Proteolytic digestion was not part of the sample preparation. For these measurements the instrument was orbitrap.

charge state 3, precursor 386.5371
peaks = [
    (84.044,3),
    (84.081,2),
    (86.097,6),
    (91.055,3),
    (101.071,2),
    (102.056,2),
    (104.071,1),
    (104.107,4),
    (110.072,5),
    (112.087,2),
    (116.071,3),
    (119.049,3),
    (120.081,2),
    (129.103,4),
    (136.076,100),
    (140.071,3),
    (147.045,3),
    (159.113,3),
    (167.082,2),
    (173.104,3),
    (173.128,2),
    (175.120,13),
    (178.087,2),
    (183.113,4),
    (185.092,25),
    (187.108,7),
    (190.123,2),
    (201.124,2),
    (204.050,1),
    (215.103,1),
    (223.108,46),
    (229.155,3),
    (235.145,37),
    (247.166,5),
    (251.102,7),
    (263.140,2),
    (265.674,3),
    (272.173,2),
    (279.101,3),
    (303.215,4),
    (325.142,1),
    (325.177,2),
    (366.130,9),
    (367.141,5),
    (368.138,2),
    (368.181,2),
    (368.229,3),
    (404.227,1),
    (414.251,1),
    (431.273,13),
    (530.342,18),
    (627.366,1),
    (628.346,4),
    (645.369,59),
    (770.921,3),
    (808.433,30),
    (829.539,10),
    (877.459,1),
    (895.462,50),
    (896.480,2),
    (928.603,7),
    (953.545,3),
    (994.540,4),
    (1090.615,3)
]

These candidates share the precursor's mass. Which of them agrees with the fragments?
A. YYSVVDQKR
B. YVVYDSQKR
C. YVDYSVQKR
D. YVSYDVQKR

Selected: D, YVSYDVQKR. Matching the b and y ions to the spectrum gives 5 for A, 6 for B, 8 for C and 10 for D.

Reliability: 0.99
Fragment matches: 84.044 imm. Q-NH3, 84.081 imm. K-NH3, 101.071 imm. Q, 112.087 imm. R-NH3, 136.076 imm. Y, 159.113 internal VS-CO, 175.120 y1, 187.108 internal VS, 215.103 internal DV, 223.108 internal SY-CO, 235.145 a2, 251.102 internal SY, 263.140 b2, 265.674 y4^2, 279.101 internal YD, 303.215 y2, 366.130 internal SYD, 414.251 y3-NH3, 431.273 y3, 530.342 y4, 627.366 y5-H2O, 628.346 y5-NH3, 645.369 y5, 808.433 y6, 877.459 y7-H2O, 895.462 y7, 994.540 y8